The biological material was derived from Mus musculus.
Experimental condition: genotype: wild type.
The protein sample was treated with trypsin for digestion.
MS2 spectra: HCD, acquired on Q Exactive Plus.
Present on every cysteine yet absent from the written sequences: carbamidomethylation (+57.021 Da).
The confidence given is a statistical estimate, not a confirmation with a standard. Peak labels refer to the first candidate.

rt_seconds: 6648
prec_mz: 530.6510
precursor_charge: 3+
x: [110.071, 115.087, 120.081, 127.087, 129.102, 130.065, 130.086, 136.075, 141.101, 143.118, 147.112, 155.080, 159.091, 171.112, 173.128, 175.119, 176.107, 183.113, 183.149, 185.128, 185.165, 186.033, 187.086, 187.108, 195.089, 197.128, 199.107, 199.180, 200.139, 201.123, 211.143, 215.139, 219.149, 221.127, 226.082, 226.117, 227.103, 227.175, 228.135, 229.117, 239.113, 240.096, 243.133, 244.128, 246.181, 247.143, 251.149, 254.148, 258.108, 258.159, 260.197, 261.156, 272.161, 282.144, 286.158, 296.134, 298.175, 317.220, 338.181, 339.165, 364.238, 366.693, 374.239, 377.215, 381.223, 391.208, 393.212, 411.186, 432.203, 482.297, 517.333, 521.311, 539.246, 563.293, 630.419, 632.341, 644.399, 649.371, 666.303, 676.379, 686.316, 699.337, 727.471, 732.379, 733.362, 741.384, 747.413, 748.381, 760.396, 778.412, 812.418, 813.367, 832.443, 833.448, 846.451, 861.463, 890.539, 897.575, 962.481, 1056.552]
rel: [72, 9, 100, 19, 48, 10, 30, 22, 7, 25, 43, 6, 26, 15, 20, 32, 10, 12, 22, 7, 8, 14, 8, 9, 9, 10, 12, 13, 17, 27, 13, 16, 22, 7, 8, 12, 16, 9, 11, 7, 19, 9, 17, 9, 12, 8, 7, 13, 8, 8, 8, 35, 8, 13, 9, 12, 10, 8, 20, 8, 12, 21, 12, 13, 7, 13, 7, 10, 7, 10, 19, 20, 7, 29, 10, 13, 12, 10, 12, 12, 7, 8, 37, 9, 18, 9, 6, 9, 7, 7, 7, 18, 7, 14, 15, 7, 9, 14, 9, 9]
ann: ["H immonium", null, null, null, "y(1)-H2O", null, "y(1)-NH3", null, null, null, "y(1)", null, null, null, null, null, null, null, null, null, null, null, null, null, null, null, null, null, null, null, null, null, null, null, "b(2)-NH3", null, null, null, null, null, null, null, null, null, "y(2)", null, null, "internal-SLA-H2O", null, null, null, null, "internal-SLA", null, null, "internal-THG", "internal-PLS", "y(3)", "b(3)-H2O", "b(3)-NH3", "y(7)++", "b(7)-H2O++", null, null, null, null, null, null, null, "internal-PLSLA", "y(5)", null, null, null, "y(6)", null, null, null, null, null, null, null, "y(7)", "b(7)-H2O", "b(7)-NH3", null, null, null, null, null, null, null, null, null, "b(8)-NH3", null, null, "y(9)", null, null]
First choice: QNLVTHGLPLSLAVK
Confidence in the match: confident
Close rivals: -
Mods: none
Elemental formula: C72H124N20O20
Theoretical neutral mass: 1588.9301 Da
Precursor mass error: +0.7 ppm
Backbone bonds with an ion: 7 of 14
Precursor neutral mass: 1588.931 Da